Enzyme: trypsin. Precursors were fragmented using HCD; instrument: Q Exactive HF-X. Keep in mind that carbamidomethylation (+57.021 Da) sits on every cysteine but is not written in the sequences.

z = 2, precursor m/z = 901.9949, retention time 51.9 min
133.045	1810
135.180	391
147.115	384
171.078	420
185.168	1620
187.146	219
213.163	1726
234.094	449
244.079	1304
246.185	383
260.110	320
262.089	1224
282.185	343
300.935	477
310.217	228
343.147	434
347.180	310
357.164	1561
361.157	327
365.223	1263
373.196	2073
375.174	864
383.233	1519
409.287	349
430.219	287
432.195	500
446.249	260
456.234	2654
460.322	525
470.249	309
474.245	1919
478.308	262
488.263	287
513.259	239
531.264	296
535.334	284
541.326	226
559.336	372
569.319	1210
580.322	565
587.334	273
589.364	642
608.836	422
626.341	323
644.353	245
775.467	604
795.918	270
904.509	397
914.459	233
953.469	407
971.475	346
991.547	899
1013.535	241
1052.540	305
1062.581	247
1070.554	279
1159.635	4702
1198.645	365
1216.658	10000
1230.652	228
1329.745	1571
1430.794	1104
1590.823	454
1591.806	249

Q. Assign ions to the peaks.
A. 133.05 is Imm-C(cam), 147.12 is y1, 185.17 is a2, 213.16 is b2, 234.09 is int. CT-CO, 244.08 is int. CT-H2O, 246.19 is y2, 260.11 is int. VC, 262.09 is int. CT, 343.15 is int. VCT-H2O, 357.16 is int. CTI-H2O, 361.16 is int. VCT, 373.20 is b3, 375.17 is int. CTI, 432.20 is int. CTIG, 446.25 is a4, 456.23 is b4-H2O, 460.32 is y4, 474.25 is b4, 559.34 is a5, 569.32 is b5-H2O, 580.32 is y11 2+, 587.33 is b5, 589.36 is y5, 608.84 is y12 2+, 626.34 is b6-H2O, 644.35 is b6, 775.47 is y7, 795.92 is y15 2+, 904.51 is y8, 991.55 is y9, 1062.58 is y10, 1159.64 is y11, 1198.65 is y12-H2O, 1216.66 is y12, 1329.75 is y13, 1430.79 is y14, 1590.82 is y15

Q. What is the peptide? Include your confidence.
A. IVCTIGPASESVETLVK
Assignment confidence: high

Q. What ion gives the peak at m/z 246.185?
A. The peak at m/z 246.185 belongs to y2, i.e. the last 2 residues (VK), charge 1+.

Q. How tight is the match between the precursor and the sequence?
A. theoretical_mz=901.9821; error=+14.2 ppm.

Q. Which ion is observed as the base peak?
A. m/z 1216.658 represents y12, namely the last 12 residues (GPASESVETLVK), charge 1+.

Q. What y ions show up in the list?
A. y1, y2, y4, y5, y7, y8, y9, y10, y11, y12, y13, y14 and y15.